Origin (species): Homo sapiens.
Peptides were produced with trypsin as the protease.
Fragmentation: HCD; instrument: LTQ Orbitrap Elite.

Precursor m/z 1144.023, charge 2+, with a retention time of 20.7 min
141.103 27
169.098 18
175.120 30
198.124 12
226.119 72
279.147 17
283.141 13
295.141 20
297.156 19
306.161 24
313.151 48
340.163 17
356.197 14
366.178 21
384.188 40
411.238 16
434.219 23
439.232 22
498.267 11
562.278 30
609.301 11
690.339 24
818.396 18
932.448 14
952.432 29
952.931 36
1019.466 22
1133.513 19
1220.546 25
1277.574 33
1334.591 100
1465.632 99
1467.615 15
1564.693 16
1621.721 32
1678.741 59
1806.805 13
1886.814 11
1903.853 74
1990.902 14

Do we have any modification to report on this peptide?
No, none to report.

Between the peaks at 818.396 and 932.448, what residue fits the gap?
The distance between the peaks is 114.052, which fits the residue mass of asparagine (N), 114.043.

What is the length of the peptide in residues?
22 amino acid residues.

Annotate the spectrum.
175.120 y1, 306.161 y2, 434.219 y3, 562.278 y4, 690.339 y5, 818.396 y6, 932.448 y7, 1019.466 y8, 1133.513 y9, 1220.546 y10, 1277.574 y11, 1334.591 y12, 1465.632 y13, 1564.693 y14, 1621.721 y15, 1678.741 y16, 1806.805 y17, 1903.853 y18, 952.432 y18++, 1990.902 y19, 169.098 b2, 297.156 b3, 384.188 b4, 609.301 b6, 1886.814 y18-NH3, 279.147 b3-H2O, 366.178 b4-H2O, 141.103 a2, 356.197 a4, 198.124 int(PQ-CO), 226.119 int(PQ), 283.141 int(PQG), 295.141 int(PQS-H2O), 313.151 int(PQS), 340.163 int(PQGG), 439.232 int(PQGGV), 952.931 y18++ iso1

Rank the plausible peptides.
- APQSPQGGVMGGSNSNQQQQMR (0.99)

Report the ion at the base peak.
m/z 1334.591 is y12: the last 12 residues (GGSNSNQQQQMR), charge 1+.

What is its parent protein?
Transcriptional coactivator YAP1 (YAP1, P46937), residues 286 to 307.

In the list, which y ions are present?
y1, y2, y3, y4, y5, y6, y7, y8, y9, y10, y11, y12, y13, y14, y15, y16, y17, y18 and y19.

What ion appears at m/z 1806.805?
m/z 1806.805 corresponds to y17, i.e. the last 17 residues (QGGVMGGSNSNQQQQMR), charge 1+.